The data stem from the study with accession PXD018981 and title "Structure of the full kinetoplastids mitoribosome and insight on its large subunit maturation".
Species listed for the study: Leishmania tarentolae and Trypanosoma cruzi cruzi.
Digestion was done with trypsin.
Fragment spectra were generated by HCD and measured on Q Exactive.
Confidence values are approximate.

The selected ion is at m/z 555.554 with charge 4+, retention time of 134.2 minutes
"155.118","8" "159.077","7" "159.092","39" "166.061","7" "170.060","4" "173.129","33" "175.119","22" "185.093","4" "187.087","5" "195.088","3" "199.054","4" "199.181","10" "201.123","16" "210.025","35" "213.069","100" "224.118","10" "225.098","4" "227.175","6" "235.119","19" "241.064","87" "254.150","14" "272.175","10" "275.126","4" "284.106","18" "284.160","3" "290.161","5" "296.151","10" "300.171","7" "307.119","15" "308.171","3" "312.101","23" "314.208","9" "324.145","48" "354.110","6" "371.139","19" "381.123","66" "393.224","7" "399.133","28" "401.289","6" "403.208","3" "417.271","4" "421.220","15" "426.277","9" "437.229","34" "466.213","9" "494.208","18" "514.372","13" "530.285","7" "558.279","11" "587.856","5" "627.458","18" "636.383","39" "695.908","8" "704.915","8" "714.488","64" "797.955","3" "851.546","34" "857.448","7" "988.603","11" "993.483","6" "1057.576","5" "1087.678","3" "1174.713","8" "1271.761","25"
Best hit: C[Pyro-carbamidomethyl]PASILWHPSVHHSLLLLR, 75%
Marked peaks: 159.077 (int. AS) | 159.092 (imm(W)) | 173.129 (int. SI-28) | 175.119 (y1) | 185.093 (int. PS) | 199.181 (int. IL-28) | 201.123 (int. SI) | 213.069 (a2) | 225.098 (int. HS) | 227.175 (int. IL) | 235.119 (int. HP) | 241.064 (b2) | 272.175 (int. LW-28) | 275.126 (int. HH) | 284.106 (a3) | 284.160 (int. PSV) | 296.151 (int. WH-28) | 300.171 (int. LW) | 312.101 (b3) | 314.208 (int. SIL) | 324.145 (int. WH) | 371.139 (a4) | 381.123 (b4-18) | 399.133 (b4) | 401.289 (y3) | 417.271 (y7-18(2+)) | 421.220 (int. HPSV) | 426.277 (y7(2+)) | 437.229 (int. LWH) | 494.208 (b5-18) | 514.372 (y4) | 558.279 (int. PSVHH) | 587.856 (y10(2+)) | 627.458 (y5) | 636.383 (y11(2+)) | 695.908 (y12-18(2+)) | 704.915 (y12(2+)) | 714.488 (y6) | 797.955 (y13(2+)) | 851.546 (y7) | 988.603 (y8) | 1087.678 (y9) | 1174.713 (y10) | 1271.761 (y11)